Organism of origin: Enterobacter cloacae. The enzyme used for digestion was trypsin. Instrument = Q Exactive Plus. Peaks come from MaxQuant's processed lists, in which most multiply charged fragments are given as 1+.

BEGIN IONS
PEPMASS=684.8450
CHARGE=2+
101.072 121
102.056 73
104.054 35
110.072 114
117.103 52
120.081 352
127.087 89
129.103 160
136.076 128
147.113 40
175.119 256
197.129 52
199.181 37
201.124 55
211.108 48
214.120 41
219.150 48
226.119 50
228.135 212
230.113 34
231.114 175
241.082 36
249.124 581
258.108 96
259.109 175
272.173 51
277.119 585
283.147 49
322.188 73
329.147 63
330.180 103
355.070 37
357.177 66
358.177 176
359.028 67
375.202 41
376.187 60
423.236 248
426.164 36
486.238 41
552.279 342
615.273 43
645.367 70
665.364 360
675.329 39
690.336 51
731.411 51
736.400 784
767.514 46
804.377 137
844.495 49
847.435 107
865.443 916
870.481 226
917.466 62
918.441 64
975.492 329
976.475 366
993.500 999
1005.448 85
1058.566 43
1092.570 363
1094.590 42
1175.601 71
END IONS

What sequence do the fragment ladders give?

The precursor sits at m/z 684.8450 with charge 2+, so the neutral mass is 1367.675 Da.

y-ion ladder, read starting at the C-terminus, from H2O plus a proton (19.018):
y1 175.119: +156.101 = R
y2 322.188: +147.069 = F
y3 423.236: +101.048 = T
y4 552.279: +129.043 = E
y5 665.364: +113.085 = L/I
y6 736.400: +71.036 = A
y7 865.443: +129.043 = E
y8 993.500: +128.057 = Q
y9 1092.570: +99.070 = V
The gap from the last y ion to the whole peptide (MH+) is 276.11, which corresponds to a gap that fits E + F (order open)

With a proton (1.007) as the starting point, the b ladder from the N-terminus reads:
b2 277.119: +276.112 = a gap that fits E + F (order open)
b3 376.187: +99.068 = V

Result: [gap 276.112]VQEALETFR, incomplete where a mass is shown. L is written for L/I.

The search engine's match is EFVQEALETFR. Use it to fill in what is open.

EF weighs 276.111, for the gap of 276.112.
Calculated mass 1367.672 Da; observed 1367.675 Da.

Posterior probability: 0.99
Assigned peaks: 993.500 [y8], 865.443 [y7], 736.400 [y6], 277.119 [b2], 249.124 [a2], 976.475 [y8-NH3], 1092.570 [y9], 665.364 [y5], 120.081 [immonium F], 552.279 [y4], 975.492 [y8-H2O], 175.119 [y1], 423.236 [y3], 228.135 [internal-VQ], 358.177 [b3-H2O], 259.109 [b2-H2O], 101.072 [immonium Q], 847.435 [y7-H2O], 258.108 [internal-QE], 102.056 [a1], 322.188 [y2], 357.177 [internal-VQE], 329.147 [internal-QEA], 376.187 [b3], 615.273 [b5-H2O], 375.202 [internal-FVQ], 486.238 [b4-H2O], 230.113 [internal-QE-CO]